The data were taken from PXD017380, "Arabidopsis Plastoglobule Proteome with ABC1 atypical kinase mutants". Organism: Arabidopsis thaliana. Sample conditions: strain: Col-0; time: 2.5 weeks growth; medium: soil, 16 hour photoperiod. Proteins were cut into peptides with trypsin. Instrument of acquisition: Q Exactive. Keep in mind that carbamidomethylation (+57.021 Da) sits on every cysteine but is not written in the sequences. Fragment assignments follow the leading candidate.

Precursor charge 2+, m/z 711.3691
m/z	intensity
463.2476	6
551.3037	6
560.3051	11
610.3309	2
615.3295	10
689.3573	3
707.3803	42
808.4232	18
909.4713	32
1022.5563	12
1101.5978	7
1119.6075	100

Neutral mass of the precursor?
1420.724 Da, obtained as 2 × (m/z − 1.00728).

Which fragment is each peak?
- 463.2476: y4+
- 610.3309: y5+ +F
- 707.3803: y6+ +P
- 808.4232: y7+ +T
- 909.4713: y8+ +T
- 1022.5563: y9+ +L
- 1119.6075: y10+ +P
- 560.3051: y10++
- 689.3573: y6-H2O+
- 1101.5978: y10-H2O+
- 551.3037: y10-H2O++
- 615.3295: y11-H2O++

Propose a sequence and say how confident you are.
SSQPLTTPFTQSK
Confidence: very strong
Lower-ranked matches: none close

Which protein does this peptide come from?
Thylakoid lumenal 17.9 kDa protein, chloroplastic (At4g24930, Q9SW33), residues 69 to 81; the same sequence is also encoded elsewhere (other genes: 2).

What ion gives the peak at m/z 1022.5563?
Ion: y9+. m/z: 1022.5563. Corresponds to the last 9 residues (LTTPFTQSK), charge 1+.

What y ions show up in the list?
y4, y5, y6, y7, y8, y9 and y10.

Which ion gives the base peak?
The peak at m/z 1119.6075 comes from y10+, that is, the last 10 residues (PLTTPFTQSK), charge 1+.